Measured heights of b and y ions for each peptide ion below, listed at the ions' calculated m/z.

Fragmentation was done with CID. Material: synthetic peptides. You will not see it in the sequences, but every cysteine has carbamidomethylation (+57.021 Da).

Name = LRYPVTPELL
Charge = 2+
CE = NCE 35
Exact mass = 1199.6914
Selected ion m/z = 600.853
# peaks
245.186  8 = y2
270.192  3 = b2
315.192  1 = b5^2+
365.716  1 = b6^2+
374.229  1 = y3
414.242  1 = b7^2+
433.256  4 = b3
471.281  57 = y4
478.764  9 = b8^2+
530.309  1 = b4
535.306  100 = b9^2+
544.311  4 = y9^2+
572.329  26 = y5
629.377  14 = b5
671.397  1 = y6
730.425  61 = b6
768.450  3 = y7
827.477  1 = b7
931.513  7 = y8
956.520  20 = b8
1069.604  3 = b9
1087.615  1 = y9

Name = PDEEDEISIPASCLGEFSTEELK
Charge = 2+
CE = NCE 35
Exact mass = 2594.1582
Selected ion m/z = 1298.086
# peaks
389.239  1 = y3
471.172  5 = b4
518.282  1 = y4
586.199  8 = b5
619.330  1 = y5
700.324  1 = y12^2+
706.362  1 = y6
715.242  7 = b6
784.369  1 = y14^2+
828.326  7 = b7
853.430  3 = y7
884.427  1 = y16^2+
915.358  4 = b8
982.473  3 = y8
1005.490  1 = y18^2+
1028.442  4 = b9
1039.494  4 = y9
1125.495  1 = b10
1127.525  1 = y20^2+
1152.578  2 = y10
1192.047  1 = y21^2+
1196.532  1 = b11
1249.560  1 = y22^2+
1283.564  1 = b12
1312.609  2 = y11
1399.641  4 = y12
1443.594  1 = b13
1470.678  1 = y13
1556.678  1 = b14
1567.731  100 = y14
1613.700  1 = b15
1680.815  5 = y15
1742.743  1 = b16
1767.847  12 = y16
1880.931  2 = y17
1889.811  1 = b17
1976.843  1 = b18

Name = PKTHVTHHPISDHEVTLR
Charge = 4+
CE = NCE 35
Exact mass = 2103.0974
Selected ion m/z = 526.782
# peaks
155.425  1 = b4^3+
164.105  1 = b3^2+
175.119  6 = y1
188.448  1 = b5^3+
195.129  4 = y3^2+
222.131  1 = b6^3+
226.155  6 = b2
252.145  5 = y6^3+
282.169  1 = b5^2+
288.203  3 = y2
290.487  1 = y7^3+
309.184  3 = y5^2+
313.503  1 = b8^3+
319.498  1 = y8^3+
327.203  2 = b3
332.692  1 = b6^2+
357.193  1 = y9^3+
377.714  11 = y6^2+
383.549  3 = b10^3+
389.251  17 = y3
389.544  17 = y10^3+
401.222  5 = b7^2+
412.560  3 = b11^3+
435.227  16 = y7^2+
435.230  16 = y11^3+
450.902  3 = b12^3+
464.262  7 = b4
469.751  28 = b8^2+
478.743  10 = y8^2+
480.916  8 = y12^3+
488.319  28 = y4
496.588  13 = b13^3+
518.278  100 = b9^2+
535.285  3 = y9^2+
539.602  17 = b14^3+
563.330  5 = b5
572.625  9 = b15^3+
574.820  10 = b10^2+
583.812  41 = y10^2+
593.308  20 = y15^3+
606.308  9 = b16^3+
617.362  19 = y5
618.336  6 = b11^2+
626.990  64 = y16^3+
652.341  5 = y11^2+
664.378  3 = b6
669.689  5 = y17^3+
675.849  16 = b12^2+
744.379  11 = b13^2+
754.421  3 = y6
771.395  4 = y13^2+
801.437  7 = b7
808.900  1 = b14^2+
820.929  5 = y14^2+
858.434  1 = b15^2+
869.448  1 = y7
889.458  1 = y15^2+
938.495  2 = b8
956.480  4 = y8
965.500  1 = b17^2+
1069.564  1 = y9
1166.616  1 = y10
1303.675  1 = y11
1350.691  1 = b12

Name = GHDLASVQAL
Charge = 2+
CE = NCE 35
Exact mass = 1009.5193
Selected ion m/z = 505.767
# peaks
195.088  1 = b2
203.139  21 = y2
291.138  1 = b6^2+
310.115  1 = b3
331.198  17 = y3
340.672  3 = b7^2+
404.701  14 = b8^2+
423.199  4 = b4
430.266  6 = y4
440.220  100 = b9^2+
477.256  1 = y9^2+
494.236  15 = b5
517.298  8 = y5
581.268  7 = b6
588.335  2 = y6
680.336  24 = b7
701.419  1 = y7
808.395  47 = b8
816.446  1 = y8
879.432  15 = b9

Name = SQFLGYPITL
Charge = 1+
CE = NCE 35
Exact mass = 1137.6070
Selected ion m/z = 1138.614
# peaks
346.234  1 = y3
363.166  2 = b3
443.286  88 = y4
476.250  2 = b4
533.272  4 = b5
606.350  17 = y5
663.371  20 = y6
696.335  100 = b6
776.455  18 = y7
793.388  7 = b7
906.472  60 = b8
923.524  24 = y8
1007.520  65 = b9
1051.582  1 = y9

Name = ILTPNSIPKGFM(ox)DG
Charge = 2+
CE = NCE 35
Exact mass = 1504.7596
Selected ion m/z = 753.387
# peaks
227.175  3 = b2
328.223  9 = b3
338.102  2 = y3
384.173  1 = y7^2+
425.276  1 = b4
484.231  1 = y9^2+
485.170  1 = y4
511.306  1 = b10^2+
539.319  1 = b5
541.253  1 = y10^2+
542.192  2 = y5
584.840  1 = b11^2+
589.779  100 = y11^2+
626.351  4 = b6
640.303  96 = y12^2+
658.358  4 = b12^2+
670.286  2 = y6
696.845  3 = y13^2+
715.871  6 = b13^2+
739.435  11 = b7
767.339  68 = y7
836.488  1 = b8
880.423  7 = y8
964.583  1 = b9
967.455  7 = y9
1021.604  1 = b10
1081.498  4 = y10
1168.672  3 = b11
1178.551  41 = y11
1279.599  10 = y12
1315.708  1 = b12

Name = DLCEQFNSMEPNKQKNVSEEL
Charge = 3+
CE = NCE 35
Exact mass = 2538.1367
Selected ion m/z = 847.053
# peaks
261.145  3 = y2
389.149  14 = b3
390.187  3 = y3
477.219  2 = y4
518.192  12 = b4
576.288  3 = y5
594.815  5 = y10^2+
643.341  46 = y11^2+
646.250  14 = b5
690.330  7 = y6
707.862  25 = y12^2+
773.383  22 = y13^2+
793.319  29 = b6
797.337  29 = b13^2+
816.898  7 = y14^2+
818.425  33 = y7
861.367  5 = b14^2+
873.920  37 = y15^2+
907.361  10 = b7
925.414  4 = b15^2+
946.484  8 = y8
947.454  75 = y16^2+
982.435  5 = b16^2+
994.393  9 = b8
1011.483  58 = y17^2+
1031.970  25 = b17^2+
1074.579  6 = y9
1076.005  51 = y18^2+
1125.434  6 = b9
1140.007  58 = b19^2+
1156.020  100 = y19^2+
1188.622  3 = y10
1204.528  44 = b20^2+
1254.477  15 = b10
1285.675  2 = y11
1351.529  1 = b11
1414.717  1 = y12

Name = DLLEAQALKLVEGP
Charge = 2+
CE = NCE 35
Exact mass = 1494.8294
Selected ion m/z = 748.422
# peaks
229.118  1 = b2
302.135  20 = y3
342.202  3 = b3
401.203  7 = y4
413.755  1 = y8^2+
471.245  4 = b4
491.782  5 = b9^2+
513.303  1 = y10^2+
514.287  13 = y5
542.282  7 = b5
548.324  12 = b10^2+
577.824  1 = y11^2+
597.858  27 = b11^2+
634.366  7 = y12^2+
642.382  32 = y6
662.380  25 = b12^2+
670.341  6 = b6
690.890  59 = b13^2+
690.909  59 = y13^2+
741.378  3 = b7
755.466  7 = y7
826.503  11 = y8
854.462  37 = b8
954.562  7 = y9
982.557  15 = b9
1025.599  6 = y10
1095.641  28 = b10
1154.642  3 = y11
1194.709  100 = b11
1267.726  1 = y12
1323.752  64 = b12
1380.773  19 = b13
1380.810  19 = y13

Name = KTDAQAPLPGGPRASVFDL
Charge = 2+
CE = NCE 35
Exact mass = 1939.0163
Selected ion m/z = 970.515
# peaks
345.177  3 = b3
394.197  1 = y3
416.214  3 = b4
461.753  1 = b9^2+
481.259  1 = y9^2+
490.264  1 = b10^2+
493.266  1 = y4
509.769  1 = y10^2+
518.775  1 = b11^2+
544.273  2 = b5
558.296  2 = y11^2+
567.301  1 = b12^2+
580.298  3 = y5
615.310  12 = b6
645.352  2 = b13^2+
651.335  1 = y6
663.364  2 = y13^2+
712.362  2 = b7
724.386  5 = b15^2+
773.920  6 = b16^2+
798.431  3 = y16^2+
807.436  4 = y7
825.446  25 = b8
847.455  12 = b17^2+
904.968  100 = b18^2+
906.468  11 = y18^2+
922.499  2 = b9
961.510  24 = y9
979.521  2 = b10
1018.532  4 = y10
1036.542  2 = b11
1115.584  47 = y11
1133.595  1 = b12
1228.668  7 = y12
1289.696  1 = b13
1325.721  59 = y13
1360.733  1 = b14
1396.758  16 = y14
1447.765  1 = b15
1524.817  3 = y15
1546.834  1 = b16
1595.854  9 = y16
1693.902  1 = b17
1710.881  3 = y17
1811.929  2 = y18